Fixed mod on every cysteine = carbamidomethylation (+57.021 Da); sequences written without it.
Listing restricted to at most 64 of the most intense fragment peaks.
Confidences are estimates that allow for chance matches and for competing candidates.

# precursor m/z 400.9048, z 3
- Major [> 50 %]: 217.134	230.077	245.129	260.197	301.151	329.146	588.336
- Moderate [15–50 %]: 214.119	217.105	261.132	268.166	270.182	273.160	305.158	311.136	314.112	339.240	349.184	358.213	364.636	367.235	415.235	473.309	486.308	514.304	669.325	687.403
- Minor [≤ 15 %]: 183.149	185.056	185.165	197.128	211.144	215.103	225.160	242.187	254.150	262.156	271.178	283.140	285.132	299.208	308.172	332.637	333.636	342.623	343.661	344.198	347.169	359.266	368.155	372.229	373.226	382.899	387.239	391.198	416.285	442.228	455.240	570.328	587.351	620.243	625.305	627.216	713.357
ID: IGVPFVDGGVIK [confident, 99%]
Theoretical neutral mass: 1199.6914 Da; Precursor mass error: +1.0 ppm; Cleavages seen: 8 of 11; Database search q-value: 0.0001; Measured neutral mass: 1199.693 Da
Matched peaks: 214.119 [internal-GGV] | 230.077 [internal-DGG] | 242.187 [a3] | 254.150 [internal-GVP] | 260.197 [y2] | 270.182 [b3] | 329.146 [internal-VDGG] | 339.240 [a4] | 344.198 [internal-VPF] | 359.266 [y3] | 367.235 [b4] | 416.285 [y4] | 473.309 [y5] | 486.308 [a5] | 514.304 [b5] | 570.328 [y6-H2O] | 588.336 [y6] | 687.403 [y7]

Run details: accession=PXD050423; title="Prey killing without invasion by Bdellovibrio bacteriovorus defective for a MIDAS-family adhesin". Experimental condition: organism: Escherichia coli prey with Bdellovibrio bacteriovorus predator; strain: B. bacteriovorus HD100 Δbd0875 on E. coli S17-1; material: empty bdelloplasts enriched by Percoll gradient; genotype: predator deletion of bd0875 (MIDAS adhesin). Protease used: trypsin. Fragmentation was carried out by HCD, with Q Exactive as the instrument.